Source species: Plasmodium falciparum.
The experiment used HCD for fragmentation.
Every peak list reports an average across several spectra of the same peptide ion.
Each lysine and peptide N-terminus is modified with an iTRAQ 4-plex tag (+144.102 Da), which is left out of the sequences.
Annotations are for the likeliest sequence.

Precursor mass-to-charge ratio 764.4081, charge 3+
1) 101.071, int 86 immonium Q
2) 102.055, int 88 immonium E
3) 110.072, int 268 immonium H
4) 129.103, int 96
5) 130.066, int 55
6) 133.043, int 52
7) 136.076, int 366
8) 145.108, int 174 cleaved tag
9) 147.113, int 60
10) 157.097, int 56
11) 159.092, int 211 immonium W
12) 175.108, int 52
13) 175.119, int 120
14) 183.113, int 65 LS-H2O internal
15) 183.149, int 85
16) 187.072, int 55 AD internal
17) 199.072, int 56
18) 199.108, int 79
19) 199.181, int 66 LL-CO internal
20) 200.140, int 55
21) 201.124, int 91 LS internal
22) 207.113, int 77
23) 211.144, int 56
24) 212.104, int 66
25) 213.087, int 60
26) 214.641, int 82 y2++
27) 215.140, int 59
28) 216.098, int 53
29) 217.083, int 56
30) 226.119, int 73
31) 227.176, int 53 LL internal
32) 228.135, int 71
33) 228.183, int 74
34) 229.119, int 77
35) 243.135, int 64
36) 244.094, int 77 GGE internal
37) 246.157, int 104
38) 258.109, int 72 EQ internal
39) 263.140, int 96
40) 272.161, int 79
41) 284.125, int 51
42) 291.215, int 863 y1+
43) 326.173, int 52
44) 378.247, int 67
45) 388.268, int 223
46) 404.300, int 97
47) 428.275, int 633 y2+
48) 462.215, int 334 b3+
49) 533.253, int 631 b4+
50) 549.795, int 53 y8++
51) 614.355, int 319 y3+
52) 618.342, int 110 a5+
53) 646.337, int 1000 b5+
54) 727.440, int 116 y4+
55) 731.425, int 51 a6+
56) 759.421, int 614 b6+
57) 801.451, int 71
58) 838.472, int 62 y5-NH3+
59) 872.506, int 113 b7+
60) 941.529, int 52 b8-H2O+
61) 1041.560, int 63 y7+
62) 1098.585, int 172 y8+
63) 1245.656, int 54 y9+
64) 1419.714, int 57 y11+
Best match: MADALLLSSFGGEQLWHK
Chance of being right: 0.99
Chemical formula: C99[13C]6H163N25[15N]2O28S
Calculated monoisotopic mass: 2290.2024 Da
Cleavages seen: 12 of 17
Residues the ladder does not order: M1-D3, G12-Q14